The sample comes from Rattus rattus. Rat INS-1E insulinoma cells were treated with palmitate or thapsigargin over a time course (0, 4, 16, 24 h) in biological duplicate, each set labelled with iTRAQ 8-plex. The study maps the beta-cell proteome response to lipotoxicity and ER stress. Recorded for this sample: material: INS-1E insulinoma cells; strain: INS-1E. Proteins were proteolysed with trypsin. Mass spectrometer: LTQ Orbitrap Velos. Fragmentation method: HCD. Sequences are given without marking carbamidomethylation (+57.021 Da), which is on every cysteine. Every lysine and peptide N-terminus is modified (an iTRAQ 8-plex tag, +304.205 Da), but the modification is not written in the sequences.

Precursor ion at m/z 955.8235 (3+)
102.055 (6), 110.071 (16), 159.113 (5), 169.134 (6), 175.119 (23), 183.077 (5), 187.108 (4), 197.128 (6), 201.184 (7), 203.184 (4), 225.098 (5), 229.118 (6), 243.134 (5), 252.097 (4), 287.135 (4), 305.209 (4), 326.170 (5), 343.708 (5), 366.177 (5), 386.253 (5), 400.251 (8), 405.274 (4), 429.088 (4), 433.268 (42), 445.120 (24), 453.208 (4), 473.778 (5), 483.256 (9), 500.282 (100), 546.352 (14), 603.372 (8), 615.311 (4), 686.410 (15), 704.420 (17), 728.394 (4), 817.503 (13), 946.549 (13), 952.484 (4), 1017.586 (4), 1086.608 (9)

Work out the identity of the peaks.
175.119 y1 +R, 500.282 y4 +PVE, 615.311 y5 +D, 728.394 y6 +L, 952.484 y8 +SH, 433.268 b1 +Q, 546.352 b2 +I, 603.372 b3 +G, 704.420 b4 +T, 817.503 b5 +I, 946.549 b6 +E, 1017.586 b7 +A, 287.135 y2-NH3, 483.256 y4-NH3, 686.410 b4-H2O, 1086.608 b8-H2O, 405.274 a1, 159.113 int. SV-CO, 169.134 int. PV-CO, 187.108 int. SV, 197.128 int. PV, 225.098 int. SH, 229.118 int. VE, 243.134 int. IE, 326.170 int. LDP, 366.177 int. HLD, 453.208 int. SHLD, 102.055 imm(E), 110.071 imm(H), 305.209 whole tag

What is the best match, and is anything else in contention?
QIGTIEASVEAFSEFSHLDPVER
Certainty: 99%

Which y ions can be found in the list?
y1, y4, y5, y6 and y8.

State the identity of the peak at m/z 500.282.
m/z 500.282 represents y4, namely the last 4 residues (PVER), charge 1+.

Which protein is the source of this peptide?
AT hook containing transcription factor 1 (Ahctf1, A0A0G2K160, Rattus norvegicus), residues 1457 to 1479.